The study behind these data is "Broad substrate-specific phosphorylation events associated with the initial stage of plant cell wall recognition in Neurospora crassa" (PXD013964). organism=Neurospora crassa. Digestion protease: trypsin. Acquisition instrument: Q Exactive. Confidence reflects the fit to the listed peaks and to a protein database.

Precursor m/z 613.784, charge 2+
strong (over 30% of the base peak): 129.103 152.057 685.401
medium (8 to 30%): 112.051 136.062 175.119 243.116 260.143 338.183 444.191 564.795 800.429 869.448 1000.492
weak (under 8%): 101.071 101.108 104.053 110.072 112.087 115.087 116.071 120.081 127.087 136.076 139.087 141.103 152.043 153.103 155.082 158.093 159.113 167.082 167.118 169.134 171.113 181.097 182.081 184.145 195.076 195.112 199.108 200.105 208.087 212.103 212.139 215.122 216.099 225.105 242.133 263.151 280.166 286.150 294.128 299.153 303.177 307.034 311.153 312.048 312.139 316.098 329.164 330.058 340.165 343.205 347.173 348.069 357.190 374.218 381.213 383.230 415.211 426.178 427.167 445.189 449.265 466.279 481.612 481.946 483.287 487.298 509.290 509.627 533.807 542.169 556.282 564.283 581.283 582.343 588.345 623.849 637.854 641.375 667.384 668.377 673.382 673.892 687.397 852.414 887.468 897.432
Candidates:
#1 KMS(+79.97)DPTLAQR | 99%
Share of listed intensity explained: 49%; Cleavages seen: 8 of 9; From protein: AAA family ATPase (NCU02420, V5IKK6); Position in protein: 422-431; Neutral mass: 1225.553 Da; Order not shown by the fragments: K1-M2
Explained peaks: y1 = 175.119, y2 = 303.177, y3 = 374.218, y4 = 487.298, y5 = 588.345, y6 = 685.401, y6++ = 343.205, y7 = 800.429, b2 = 260.143, b4 = 542.169, y1-NH3 = 158.093, y2-NH3 = 286.150, y3-NH3 = 357.190, y6-H2O = 667.384, y6-NH3 = 668.377, y8-H3PO4 = 869.448, y9-H3PO4 = 1000.492, b2-H2O = 242.133, b2-NH3 = 243.116, b3-H3PO4 = 329.164, b4-H3PO4 = 444.191, a1 = 101.108, precursor-H3PO4++ = 564.795, internal PT-CO = 171.113, internal PT-H2O = 181.097, internal PT = 199.108, internal AQ = 200.105, internal PTLA = 383.230, imm Q = 101.071, imm M = 104.053, imm R-NH3 = 112.087